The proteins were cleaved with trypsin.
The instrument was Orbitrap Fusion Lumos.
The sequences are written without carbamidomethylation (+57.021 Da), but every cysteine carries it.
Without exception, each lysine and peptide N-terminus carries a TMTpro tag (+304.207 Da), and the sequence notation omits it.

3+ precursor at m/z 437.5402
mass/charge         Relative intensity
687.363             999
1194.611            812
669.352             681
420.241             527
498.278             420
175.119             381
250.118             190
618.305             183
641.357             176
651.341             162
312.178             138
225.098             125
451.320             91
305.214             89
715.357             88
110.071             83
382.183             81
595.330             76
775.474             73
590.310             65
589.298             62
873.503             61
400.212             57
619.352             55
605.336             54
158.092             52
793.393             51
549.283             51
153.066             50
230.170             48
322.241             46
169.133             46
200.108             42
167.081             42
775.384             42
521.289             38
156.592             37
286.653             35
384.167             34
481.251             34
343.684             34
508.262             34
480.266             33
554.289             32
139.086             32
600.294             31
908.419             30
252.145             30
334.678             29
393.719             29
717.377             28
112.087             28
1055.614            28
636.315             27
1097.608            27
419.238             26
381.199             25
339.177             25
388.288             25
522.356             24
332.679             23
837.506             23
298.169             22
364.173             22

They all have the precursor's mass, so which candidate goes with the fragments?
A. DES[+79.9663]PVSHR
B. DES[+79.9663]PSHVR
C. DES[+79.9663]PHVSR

DES[+79.9663]PVSHR, option A. Matched b and y fragment ions: 9 for A, 6 for B and 6 for C.

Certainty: high
Peak annotations: 175.119 y1+, 312.178 y2+, 156.592 y2++, 200.108 y3++, 498.278 y4+, 595.330 y5+, 298.169 y5++, 420.241 b1+, 549.283 b2+, 158.092 y1-NH3+, 381.199 y3-H2O+, 382.183 y3-NH3+, 480.266 y4-H2O+, 481.251 y4-NH3+, 332.679 y6-H3PO4++, 793.393 y7-H3PO4+, 618.305 b3-H3PO4+, 715.357 b4-H3PO4+, 521.289 a2+, 110.071 imm H, 112.087 imm R-NH3, 305.214 cleaved tag